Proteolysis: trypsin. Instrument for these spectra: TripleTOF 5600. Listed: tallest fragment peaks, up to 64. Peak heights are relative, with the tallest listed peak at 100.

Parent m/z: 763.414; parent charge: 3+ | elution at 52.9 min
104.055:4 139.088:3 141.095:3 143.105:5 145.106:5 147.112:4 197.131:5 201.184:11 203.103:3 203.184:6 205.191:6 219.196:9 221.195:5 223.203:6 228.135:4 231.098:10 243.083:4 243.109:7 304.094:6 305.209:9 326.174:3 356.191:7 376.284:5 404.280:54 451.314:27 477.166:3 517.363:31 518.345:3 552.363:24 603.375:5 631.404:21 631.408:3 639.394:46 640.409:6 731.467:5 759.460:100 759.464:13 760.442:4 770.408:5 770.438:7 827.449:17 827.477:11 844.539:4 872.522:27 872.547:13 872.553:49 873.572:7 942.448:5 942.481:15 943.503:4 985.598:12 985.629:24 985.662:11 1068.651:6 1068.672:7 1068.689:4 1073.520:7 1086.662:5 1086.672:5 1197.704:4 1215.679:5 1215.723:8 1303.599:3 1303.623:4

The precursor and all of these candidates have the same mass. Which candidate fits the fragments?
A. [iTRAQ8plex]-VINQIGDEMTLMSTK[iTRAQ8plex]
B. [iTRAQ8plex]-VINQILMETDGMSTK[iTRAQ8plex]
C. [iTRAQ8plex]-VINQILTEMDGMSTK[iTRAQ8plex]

Option C.

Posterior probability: 99%
Assignments:
203.10	int TE-CO
228.14	int IN
231.10	int TE
243.11	int NQ
304.09	int MDG
305.21	tag ion
356.19	int INQ
376.28	a1
404.28	b1
451.31	y1
477.17	int TEMD
517.36	b2
552.36	y2
631.41	b3
639.39	y3
731.47	a4
759.46	b4
770.44	y4
827.45	y5
872.55	b5
942.48	y6
985.63	b6
1068.67	b7-H2O
1073.52	y7
1086.67	b7
1197.70	b8-H2O
1215.72	b8
1303.62	y9